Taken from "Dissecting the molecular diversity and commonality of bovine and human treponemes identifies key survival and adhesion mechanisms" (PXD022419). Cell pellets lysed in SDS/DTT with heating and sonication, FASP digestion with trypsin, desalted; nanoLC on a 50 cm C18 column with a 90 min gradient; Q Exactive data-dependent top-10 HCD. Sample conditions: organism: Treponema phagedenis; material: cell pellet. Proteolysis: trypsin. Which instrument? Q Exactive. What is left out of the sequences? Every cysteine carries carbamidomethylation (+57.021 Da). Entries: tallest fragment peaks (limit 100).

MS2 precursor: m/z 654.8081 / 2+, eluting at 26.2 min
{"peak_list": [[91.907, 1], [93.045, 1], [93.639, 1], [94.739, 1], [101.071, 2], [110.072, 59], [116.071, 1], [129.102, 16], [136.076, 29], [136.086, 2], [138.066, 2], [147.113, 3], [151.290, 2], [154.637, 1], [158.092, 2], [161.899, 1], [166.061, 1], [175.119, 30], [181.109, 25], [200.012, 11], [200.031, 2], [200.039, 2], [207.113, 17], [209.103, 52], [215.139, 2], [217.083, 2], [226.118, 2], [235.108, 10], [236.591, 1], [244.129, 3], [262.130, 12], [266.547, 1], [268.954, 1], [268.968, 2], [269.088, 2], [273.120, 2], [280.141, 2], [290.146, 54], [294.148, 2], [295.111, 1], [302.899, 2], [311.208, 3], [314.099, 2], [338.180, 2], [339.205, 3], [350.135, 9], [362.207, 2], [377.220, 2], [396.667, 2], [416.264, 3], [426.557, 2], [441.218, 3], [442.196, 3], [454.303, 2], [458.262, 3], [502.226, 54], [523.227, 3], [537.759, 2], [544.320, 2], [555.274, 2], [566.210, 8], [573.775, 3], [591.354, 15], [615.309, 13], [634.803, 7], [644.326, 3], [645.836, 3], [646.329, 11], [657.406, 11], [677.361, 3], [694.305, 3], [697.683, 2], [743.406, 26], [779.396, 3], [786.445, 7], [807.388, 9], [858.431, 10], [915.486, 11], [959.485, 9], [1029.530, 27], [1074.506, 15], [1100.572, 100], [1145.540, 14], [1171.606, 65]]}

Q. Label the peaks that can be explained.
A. 175.119 y1 +R | 290.146 y2 +D | 502.226 y4 +PD | 615.309 y5 +I | 743.406 y6 +K | 858.431 y7 +D | 959.485 y8 +T | 1074.506 y9 +D | 537.759 y9^2+ | 1145.540 y10 +A | 235.108 b2 +YA | 350.135 b3 +D | 566.210 b5 +TD | 694.305 b6 +K | 807.388 b7 +I | 158.092 y1-17 | 273.120 y2-17 | 207.113 a2 | 779.396 a7 | 458.262 TDKI internal | 136.076 imm. Y

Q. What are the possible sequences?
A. YADTDKIPDDR, probability 99%
Probably co-isolated: HAANEELQLQR, 2+, precursor 654.84. Ions: 209.103 b2 | 280.141 b3 | 416.264 y3 | 523.227 b5 | 544.320 y4 | 657.406 y5 | 786.445 y6 | 915.486 y7 | 1029.530 y8 | 1100.572 y9 | 1171.606 y10